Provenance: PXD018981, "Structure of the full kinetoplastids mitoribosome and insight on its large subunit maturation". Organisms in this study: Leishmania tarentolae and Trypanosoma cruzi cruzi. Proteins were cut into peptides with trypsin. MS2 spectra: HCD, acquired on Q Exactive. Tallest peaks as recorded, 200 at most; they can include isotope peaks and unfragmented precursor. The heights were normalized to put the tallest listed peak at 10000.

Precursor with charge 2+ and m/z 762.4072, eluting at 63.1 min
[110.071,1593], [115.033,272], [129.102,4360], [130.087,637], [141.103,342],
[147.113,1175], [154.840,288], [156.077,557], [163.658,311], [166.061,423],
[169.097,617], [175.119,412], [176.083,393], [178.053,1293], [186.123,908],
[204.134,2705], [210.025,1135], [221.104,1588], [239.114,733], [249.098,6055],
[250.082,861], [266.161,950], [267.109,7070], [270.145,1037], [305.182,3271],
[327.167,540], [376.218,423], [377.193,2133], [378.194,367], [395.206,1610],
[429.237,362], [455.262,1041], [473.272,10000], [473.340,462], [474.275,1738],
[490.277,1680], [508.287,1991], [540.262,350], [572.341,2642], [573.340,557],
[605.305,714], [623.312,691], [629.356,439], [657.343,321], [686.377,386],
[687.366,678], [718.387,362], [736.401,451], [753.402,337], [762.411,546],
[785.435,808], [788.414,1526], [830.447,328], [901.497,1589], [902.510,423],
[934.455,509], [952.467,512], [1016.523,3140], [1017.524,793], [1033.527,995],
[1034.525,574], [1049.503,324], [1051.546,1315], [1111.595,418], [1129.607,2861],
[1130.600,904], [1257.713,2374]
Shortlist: {"EHKLDLTDVPATGK": "99%"}
Elemental formula: C66H110N18O23
Precursor error: +0.5 ppm
Matched intensity: 88%
Bonds covered: 12 of 13
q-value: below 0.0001
Protein match: Dihydrolipoamide acetyltransferase component of pyruvate dehydrogenase complex (LtaPh_0501900, A0A640K9E7)
Neutral mass: 1522.800 Da
Order not fixed by the main ion series: E1-H2
Annotated peaks: [(110.071, "immonium H"), (129.102, "y(1)-H2O+"), (130.087, "y(1)-NH3+"), (141.103, "internal-PA-CO"), (147.113, "y(1)+"), (169.097, "internal-PA"), (186.123, "y(2)-H2O+"), (204.134, "y(2)+"), (239.114, "a(2)+"), (249.098, "b(2)-H2O+"), (266.161, "internal-HK"), (267.109, "b(2)+"), (270.145, "internal-PAT"), (305.182, "y(3)+"), (327.167, "internal-PATG"), (376.218, "y(4)+"), (377.193, "b(3)-H2O+"), (378.194, "b(3)-H2O+ 13C"), (395.206, "b(3)+"), (429.237, "internal-LTDV"), (455.262, "y(5)-H2O+"), (473.272, "y(5)+"), (474.275, "y(5)+ 13C"), (490.277, "b(4)-H2O+"), (508.287, "b(4)+"), (572.341, "y(6)+"), (573.340, "y(6)+ 13C"), (605.305, "b(5)-H2O+"), (623.312, "b(5)+"), (629.356, "y(12)++"), (687.366, "y(7)+"), (718.387, "b(6)-H2O+"), (736.401, "b(6)+"), (753.402, "parent-H2O++"), (762.411, "parent++"), (788.414, "y(8)+"), (901.497, "y(9)+"), (934.455, "b(8)-H2O+"), (952.467, "b(8)+"), (1016.523, "y(10)+"), (1017.524, "y(10)+ 13C"), (1033.527, "b(9)-H2O+"), (1034.525, "b(9)-H2O+ 13C"), (1051.546, "b(9)+"), (1111.595, "y(11)-H2O+"), (1129.607, "y(11)+"), (1130.600, "y(11)+ 13C"), (1257.713, "y(12)+")]